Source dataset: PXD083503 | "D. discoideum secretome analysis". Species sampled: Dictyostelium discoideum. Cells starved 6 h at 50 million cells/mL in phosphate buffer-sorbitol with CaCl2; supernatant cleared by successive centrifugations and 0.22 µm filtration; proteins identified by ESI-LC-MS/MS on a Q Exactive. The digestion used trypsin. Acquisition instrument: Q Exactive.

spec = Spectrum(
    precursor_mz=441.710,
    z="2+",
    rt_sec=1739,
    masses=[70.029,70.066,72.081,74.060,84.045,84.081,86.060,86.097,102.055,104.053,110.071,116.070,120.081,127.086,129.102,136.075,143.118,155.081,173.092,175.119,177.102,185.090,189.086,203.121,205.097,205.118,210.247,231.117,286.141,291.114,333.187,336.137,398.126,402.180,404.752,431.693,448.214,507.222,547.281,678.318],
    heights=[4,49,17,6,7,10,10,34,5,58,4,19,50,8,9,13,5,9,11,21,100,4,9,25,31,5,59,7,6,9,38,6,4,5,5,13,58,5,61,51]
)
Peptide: GFMVDSAR
Assignment confidence: 0.99
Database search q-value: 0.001 | Protein match: Beta-hexosaminidase subunit A1 (hexa1, P13723) | Location: 159-166 | Organism: Dictyostelium discoideum | Measured neutral mass: 881.405 Da
Peak labels: 72.08 -> immonium V | 104.05 -> immonium M | 120.08 -> immonium F | 175.12 -> y1 | 177.10 -> a2 | 203.12 -> MV-28 internal | 205.10 -> b2 | 231.12 -> MV internal | 333.19 -> y3 | 336.14 -> b3 | 448.21 -> y4 | 547.28 -> y5 | 678.32 -> y6